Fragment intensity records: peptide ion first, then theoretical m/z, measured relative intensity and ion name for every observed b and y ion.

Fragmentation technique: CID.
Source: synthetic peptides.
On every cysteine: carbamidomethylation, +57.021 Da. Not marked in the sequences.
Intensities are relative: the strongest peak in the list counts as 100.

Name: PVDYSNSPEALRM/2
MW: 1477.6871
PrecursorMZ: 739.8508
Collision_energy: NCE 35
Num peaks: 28
306.159 23 y(2)
312.155 37 b(3)
358.692 2 y(6)^2+
402.208 2 y(7)^2+
419.243 18 y(3)
459.229 3 y(8)^2+
475.219 20 b(4)
490.281 22 y(4)
502.745 2 y(9)^2+
562.251 16 b(5)
584.277 4 y(10)^2+
619.323 6 y(5)
641.790 5 y(11)^2+
665.325 82 b(12)^2+
676.294 29 b(6)
691.324 5 y(12)^2+
716.376 100 y(6)
763.326 14 b(7)
803.408 56 y(7)
860.378 2 b(8)
917.451 55 y(8)
989.421 8 b(9)
1004.483 78 y(9)
1060.458 8 b(10)
1167.546 39 y(10)
1173.542 17 b(11)
1282.573 83 y(11)
1381.642 6 y(12)

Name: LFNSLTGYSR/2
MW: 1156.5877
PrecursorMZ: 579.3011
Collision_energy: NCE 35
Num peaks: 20
175.119 7 y(1)
261.160 30 b(2)
262.151 17 y(2)
348.687 4 y(6)^2+
375.203 14 b(3)
392.203 2 y(7)^2+
425.214 12 y(3)
449.225 13 y(8)^2+
462.235 18 b(4)
482.236 56 y(4)
522.759 29 y(9)^2+
583.283 10 y(5)
676.366 18 b(6)
696.367 37 y(6)
733.388 5 b(7)
783.400 36 y(7)
896.451 9 b(8)
897.442 100 y(8)
983.483 10 b(9)
1044.511 5 y(9)

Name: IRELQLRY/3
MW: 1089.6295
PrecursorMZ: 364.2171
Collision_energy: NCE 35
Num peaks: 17
182.081 14 y(1)
200.121 2 b(3)^2+
226.137 5 y(3)^2+
256.663 9 b(4)^2+
270.192 6 b(2)
290.166 10 y(4)^2+
320.692 62 b(5)^2+
338.182 16 y(2)
346.708 3 y(5)^2+
377.235 4 b(6)^2+
399.235 14 b(3)
451.266 100 y(3)
455.285 13 b(7)^2+
489.280 12 y(7)^2+
512.319 19 b(4)
579.325 15 y(4)
640.378 5 b(5)

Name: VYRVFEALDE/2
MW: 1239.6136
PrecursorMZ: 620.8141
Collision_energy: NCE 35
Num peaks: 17
263.139 43 b(2)
376.171 15 y(3)
419.240 10 b(3)
433.232 6 b(7)^2+
447.209 15 y(4)
489.774 25 b(8)^2+
518.309 12 b(4)
547.287 56 b(9)^2+
571.280 8 y(9)^2+
576.251 24 y(5)
665.377 21 b(5)
723.320 7 y(6)
794.420 29 b(6)
822.388 10 y(7)
865.457 32 b(7)
978.541 100 b(8)
1093.568 21 b(9)